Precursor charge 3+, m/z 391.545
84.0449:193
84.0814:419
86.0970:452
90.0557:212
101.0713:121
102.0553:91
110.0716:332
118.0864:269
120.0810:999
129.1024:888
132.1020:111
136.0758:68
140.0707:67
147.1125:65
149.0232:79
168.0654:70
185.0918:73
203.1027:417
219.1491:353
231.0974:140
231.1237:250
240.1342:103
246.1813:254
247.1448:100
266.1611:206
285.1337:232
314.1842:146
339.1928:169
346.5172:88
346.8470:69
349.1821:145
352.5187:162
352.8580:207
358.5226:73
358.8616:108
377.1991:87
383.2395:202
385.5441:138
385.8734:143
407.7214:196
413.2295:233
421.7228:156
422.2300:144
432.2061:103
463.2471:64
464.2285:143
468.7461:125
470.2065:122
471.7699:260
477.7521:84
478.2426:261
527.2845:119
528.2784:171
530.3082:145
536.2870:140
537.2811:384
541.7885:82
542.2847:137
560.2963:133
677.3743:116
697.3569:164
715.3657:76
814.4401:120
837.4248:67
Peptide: TEKHFFHKV, 99%
PTMs: none
Elemental formula: C56H81N15O13
Calculated monoisotopic mass: 1171.6138 Da
Backbone bonds with an ion: 8 of 8
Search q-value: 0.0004
Observed mass: 1171.613 Da
Fragment matches:
ion	m/z
imm(E-H2O)	84.0449
imm(K-NH3)	84.0814
imm(E)	102.0553
imm(H)	110.0716
y1	118.0864
imm(F)	120.0810
a2	203.1027
b2	231.0974
y2	246.1813
y5++	339.1928
y3	383.2395
p-H2O+++	385.5441
p-NH3+++	385.8734
y6++	407.7214
int KHF	413.2295
int HFF	432.2061
b7++	464.2285
y7++	471.7699
b4-H2O	478.2426
y8-H2O++	527.2845
b8++	528.2784
y4	530.3082
y8++	536.2870
int KHFF	560.2963
y5	677.3743
y6	814.4401

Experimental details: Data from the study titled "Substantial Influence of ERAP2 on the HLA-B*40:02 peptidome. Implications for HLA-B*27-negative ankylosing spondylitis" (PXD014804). Sample species: Homo sapiens. Conditions of this sample: strain: HMy2.C1R transfected with HLA-B*40:02; material: B lymphoblastoid cells; extract: HLA class I-bound peptides (W6/32 immunoaffinity, acid elution). Protease: none. For these measurements the instrument was Q Exactive and fragmentation was done by HCD.